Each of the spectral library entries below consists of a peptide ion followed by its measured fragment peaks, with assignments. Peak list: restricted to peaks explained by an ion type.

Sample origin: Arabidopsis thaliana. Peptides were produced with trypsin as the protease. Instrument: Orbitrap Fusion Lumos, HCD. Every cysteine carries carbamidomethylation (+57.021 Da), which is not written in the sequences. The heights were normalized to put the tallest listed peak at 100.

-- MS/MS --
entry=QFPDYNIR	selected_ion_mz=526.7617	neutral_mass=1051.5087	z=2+
M/Z	int	ion
120.0808	25	imm F
136.0757	9	imm Y
175.1190	10	y1
185.0923	5	internal-PD-28
213.0871	9	internal-PD
248.1397	36	a2
258.1240	14	b2-18
276.1348	6	b2
389.1992	45	y6(2+)
402.2466	5	y3
517.7586	17	p-18(2+)
565.3112	30	y4
680.3370	21	y5
777.3912	100	y6
Estimated confidence: 99%

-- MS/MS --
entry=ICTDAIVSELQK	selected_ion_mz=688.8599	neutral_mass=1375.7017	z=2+
M/Z	int	ion
129.1017	100	y1-18
130.0857	23	y1-17
147.1122	50	y1
246.1250	36	a2
274.1207	70	b2
448.1490	26	internal-CTDA
604.3299	57	y5
703.3964	67	y6
816.4770	30	y7
887.5177	32	y8
1002.5418	39	y9
1103.5908	98	y10
1263.6217	25	y11
Estimated confidence: 99%

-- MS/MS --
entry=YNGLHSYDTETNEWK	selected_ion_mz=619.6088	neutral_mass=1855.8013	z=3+
M/Z	int	ion
159.0913	52	imm W
216.0972	21	internal-TN
225.0973	21	internal-HS
244.0925	27	internal-NE
261.0865	25	b2-17
278.1129	24	b2
308.1702	23	internal-GLH
333.1914	89	y2
345.1402	28	internal-ETN
444.2249	23	y3-18
576.2776	37	y4
677.3251	100	y5
705.3029	37	y11(2+)
788.3528	25	y6-18
790.3572	21	y13(2+)
790.8544	31	y13(2+) 13C
806.3701	46	y6
847.3751	40	y14(2+)
907.4141	33	y7
1022.4431	25	y8
1185.5032	23	y9
1272.5298	38	y10
Estimated confidence: 99%